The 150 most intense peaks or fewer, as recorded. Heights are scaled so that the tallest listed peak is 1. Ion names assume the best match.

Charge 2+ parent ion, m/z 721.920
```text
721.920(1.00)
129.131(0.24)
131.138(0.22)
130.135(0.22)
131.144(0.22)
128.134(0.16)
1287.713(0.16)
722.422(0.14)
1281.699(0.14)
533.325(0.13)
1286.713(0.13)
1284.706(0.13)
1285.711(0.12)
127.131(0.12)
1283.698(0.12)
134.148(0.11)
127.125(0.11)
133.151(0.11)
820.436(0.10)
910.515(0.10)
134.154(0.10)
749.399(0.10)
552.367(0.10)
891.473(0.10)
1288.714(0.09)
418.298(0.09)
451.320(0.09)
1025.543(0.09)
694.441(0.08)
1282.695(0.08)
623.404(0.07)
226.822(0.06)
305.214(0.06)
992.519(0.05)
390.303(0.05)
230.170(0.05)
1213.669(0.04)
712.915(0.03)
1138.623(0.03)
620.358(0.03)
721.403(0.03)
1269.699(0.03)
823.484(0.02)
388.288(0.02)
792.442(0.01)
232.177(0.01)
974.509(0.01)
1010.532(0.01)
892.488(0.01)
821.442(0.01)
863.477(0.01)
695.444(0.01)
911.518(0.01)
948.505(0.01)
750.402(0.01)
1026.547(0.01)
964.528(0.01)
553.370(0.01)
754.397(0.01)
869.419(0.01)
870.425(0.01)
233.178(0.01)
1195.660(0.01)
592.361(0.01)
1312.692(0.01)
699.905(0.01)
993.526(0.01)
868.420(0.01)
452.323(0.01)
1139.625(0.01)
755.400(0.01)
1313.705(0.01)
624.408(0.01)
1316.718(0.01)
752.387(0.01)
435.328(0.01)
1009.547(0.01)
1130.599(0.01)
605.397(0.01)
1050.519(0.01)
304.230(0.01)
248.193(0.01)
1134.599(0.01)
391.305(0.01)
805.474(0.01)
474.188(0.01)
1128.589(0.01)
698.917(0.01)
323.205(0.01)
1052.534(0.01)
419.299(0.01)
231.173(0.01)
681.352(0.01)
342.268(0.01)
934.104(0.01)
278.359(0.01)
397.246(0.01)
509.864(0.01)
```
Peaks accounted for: 451.320 -> y1 +K[TMTpro]; 552.367 -> y2 +T; 623.404 -> y3 +A; 694.441 -> y4 +A; 823.484 -> y5 +E; 910.515 -> y6 +S; 1025.543 -> y7 +D; 418.298 -> b1 +[TMTpro]-I; 533.325 -> b2 +D; 620.358 -> b3 +S; 749.399 -> b4 +E; 820.436 -> b5 +A; 891.473 -> b6 +A; 992.519 -> b7 +T; 605.397 -> y3-H2O; 805.474 -> y5-H2O; 974.509 -> b7-H2O; 390.303 -> a1; 592.361 -> a3; 721.403 -> a4; 792.442 -> a5; 863.477 -> a6; 964.528 -> a7; 712.915 -> prec-H2O++; 721.920 -> prec++; 305.214 -> tag ion; 127.125 -> reporter ion; 127.131 -> reporter ion; 128.134 -> reporter ion; 129.131 -> reporter ion; 130.135 -> reporter ion; 131.138 -> reporter ion; 131.144 -> reporter ion; 133.151 -> reporter ion; 134.148 -> reporter ion; 134.154 -> reporter ion; 391.305 -> a1 M+1; 419.299 -> b1 M+1; 452.323 -> y1 M+1; 553.370 -> y2 M+1; 624.408 -> y3 M+1; 695.444 -> y4 M+1; 722.422 -> prec++ M+1; 750.402 -> b4 M+1; 821.442 -> b5 M+1; 911.518 -> y6 M+1; 993.526 -> b7 M+1; 1026.547 -> y7 M+1
Hits:
1) [TMTpro]-IDSEAATK[TMTpro] (confidence 0.99)
Mods: a TMTpro tag on the N-terminus and a TMTpro tag on K8; Formula: C50[13C]14H109N11[15N]4O21; Monoisotopic mass: 1441.8274 Da; Backbone bonds with an ion: 7 of 7; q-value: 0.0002; Protein match: Uncharacterized protein (Bd2456, Q6MKE2); Location: 200-207; Precursor neutral mass: 1441.825 Da; Order not fixed by the main ion series: none

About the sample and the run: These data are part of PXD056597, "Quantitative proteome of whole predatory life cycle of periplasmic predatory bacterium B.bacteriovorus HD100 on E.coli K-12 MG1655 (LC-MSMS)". The sample originates from Bdellovibrio bacteriovorus HD100. The digestion used trypsin. The measurements were made on Orbitrap Fusion Lumos.